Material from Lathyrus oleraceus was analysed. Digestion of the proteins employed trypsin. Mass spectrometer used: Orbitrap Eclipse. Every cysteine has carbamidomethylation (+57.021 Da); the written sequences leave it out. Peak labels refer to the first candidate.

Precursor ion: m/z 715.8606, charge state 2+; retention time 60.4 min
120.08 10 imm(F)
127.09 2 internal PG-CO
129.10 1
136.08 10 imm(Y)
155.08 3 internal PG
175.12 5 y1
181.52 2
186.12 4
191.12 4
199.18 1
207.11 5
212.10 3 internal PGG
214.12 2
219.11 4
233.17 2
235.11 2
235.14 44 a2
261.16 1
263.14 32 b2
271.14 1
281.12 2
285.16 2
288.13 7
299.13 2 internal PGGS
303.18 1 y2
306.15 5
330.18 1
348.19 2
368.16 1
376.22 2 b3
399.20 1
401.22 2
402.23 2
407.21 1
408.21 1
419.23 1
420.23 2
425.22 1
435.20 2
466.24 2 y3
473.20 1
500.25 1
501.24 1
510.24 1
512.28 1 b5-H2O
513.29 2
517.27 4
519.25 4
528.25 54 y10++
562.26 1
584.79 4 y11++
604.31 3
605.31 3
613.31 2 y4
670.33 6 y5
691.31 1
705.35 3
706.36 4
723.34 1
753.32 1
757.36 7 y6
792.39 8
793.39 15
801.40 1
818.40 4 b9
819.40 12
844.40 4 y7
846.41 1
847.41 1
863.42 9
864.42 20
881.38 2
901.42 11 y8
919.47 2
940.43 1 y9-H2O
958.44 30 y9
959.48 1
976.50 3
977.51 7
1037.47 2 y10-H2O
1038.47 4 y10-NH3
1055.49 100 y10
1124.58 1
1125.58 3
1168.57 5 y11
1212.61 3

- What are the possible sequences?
  YVIPGGSSGFYQR
How sure: confident
Apparently also in the isolation window: FASFLASTSPSASR, charge 2, m/z 714.86; its peaks: b2 at 219.11, b3 at 306.15, y5 at 517.27, y6 at 604.31, y7 at 705.35, y8 at 792.39, y9 at 863.42, y10 at 976.50